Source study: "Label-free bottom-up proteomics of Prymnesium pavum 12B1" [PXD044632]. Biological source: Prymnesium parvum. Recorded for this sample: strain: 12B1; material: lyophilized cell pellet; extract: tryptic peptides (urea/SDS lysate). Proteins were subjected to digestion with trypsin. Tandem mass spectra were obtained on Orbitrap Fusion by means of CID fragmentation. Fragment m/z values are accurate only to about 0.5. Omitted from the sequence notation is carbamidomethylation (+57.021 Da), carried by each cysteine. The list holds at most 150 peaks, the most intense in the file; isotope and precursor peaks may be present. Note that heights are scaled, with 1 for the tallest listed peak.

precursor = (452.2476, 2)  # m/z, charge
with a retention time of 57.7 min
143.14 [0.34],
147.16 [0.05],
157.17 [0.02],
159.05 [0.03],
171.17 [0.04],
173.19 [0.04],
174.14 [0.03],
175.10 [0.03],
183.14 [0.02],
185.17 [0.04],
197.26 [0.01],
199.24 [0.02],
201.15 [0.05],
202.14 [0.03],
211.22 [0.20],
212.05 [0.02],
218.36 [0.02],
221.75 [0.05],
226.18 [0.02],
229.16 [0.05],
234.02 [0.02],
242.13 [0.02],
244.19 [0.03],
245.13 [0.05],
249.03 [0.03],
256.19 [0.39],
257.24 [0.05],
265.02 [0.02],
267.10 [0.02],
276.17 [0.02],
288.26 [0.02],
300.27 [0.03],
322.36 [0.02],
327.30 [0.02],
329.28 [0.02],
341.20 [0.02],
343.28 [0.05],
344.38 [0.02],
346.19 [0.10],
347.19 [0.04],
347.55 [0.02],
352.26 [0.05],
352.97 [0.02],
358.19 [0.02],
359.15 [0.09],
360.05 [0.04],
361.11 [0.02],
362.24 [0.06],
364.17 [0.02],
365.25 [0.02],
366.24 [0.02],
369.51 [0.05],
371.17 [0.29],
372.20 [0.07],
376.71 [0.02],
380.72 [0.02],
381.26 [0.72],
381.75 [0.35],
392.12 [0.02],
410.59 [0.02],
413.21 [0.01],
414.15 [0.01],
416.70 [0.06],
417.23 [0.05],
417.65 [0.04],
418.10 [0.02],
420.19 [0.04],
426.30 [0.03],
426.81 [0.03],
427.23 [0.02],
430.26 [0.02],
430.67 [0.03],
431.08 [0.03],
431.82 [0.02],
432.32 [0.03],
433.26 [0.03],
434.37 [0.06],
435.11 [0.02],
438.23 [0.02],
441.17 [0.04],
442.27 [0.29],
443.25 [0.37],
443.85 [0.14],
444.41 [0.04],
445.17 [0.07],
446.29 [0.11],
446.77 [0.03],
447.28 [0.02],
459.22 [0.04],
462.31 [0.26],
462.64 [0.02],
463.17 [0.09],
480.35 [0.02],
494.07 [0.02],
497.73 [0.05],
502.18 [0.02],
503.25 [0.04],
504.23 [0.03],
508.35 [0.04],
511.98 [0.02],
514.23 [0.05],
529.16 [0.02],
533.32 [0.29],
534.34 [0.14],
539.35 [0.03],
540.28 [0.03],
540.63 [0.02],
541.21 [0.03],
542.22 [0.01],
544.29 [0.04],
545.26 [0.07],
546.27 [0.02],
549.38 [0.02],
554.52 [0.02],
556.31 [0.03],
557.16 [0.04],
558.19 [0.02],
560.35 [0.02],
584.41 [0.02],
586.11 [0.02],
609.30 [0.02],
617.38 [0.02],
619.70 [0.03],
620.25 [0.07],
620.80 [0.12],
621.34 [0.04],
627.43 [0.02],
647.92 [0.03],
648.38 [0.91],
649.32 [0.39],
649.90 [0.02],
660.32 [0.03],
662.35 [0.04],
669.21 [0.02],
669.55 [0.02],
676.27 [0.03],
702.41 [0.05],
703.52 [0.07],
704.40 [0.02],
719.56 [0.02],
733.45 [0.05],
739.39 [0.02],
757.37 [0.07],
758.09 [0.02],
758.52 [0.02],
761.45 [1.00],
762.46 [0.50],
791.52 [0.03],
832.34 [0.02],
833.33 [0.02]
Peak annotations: 147.16 (y1 +K), 365.25 (y3 +FA), 462.31 (y4 +P), 533.32 (y5 +A), 648.38 (y6 +D), 761.45 (y7 +L), 381.26 (y7^2), 143.14 (b2 +AA), 256.19 (b3 +L), 371.17 (b4 +D), 442.27 (b5 +A), 539.35 (b6 +P), 757.37 (b8 +FA), 443.25 (precursor-H2O^2), 372.20 (b4 iso1), 649.32 (y6 iso1), 762.46 (y7 iso1)
Peptide: AALDAPFAK
Reliability: 99%
Mods: none; Elemental formula: C42H66N10O12; Mass error: -6.1 ppm; Explained intensity: 54%; Backbone bonds with an ion: 6 of 8; Protein's organism: Prymnesium parvum; Observed mass: 902.481 Da; Residues whose order the peaks leave open: F7-A8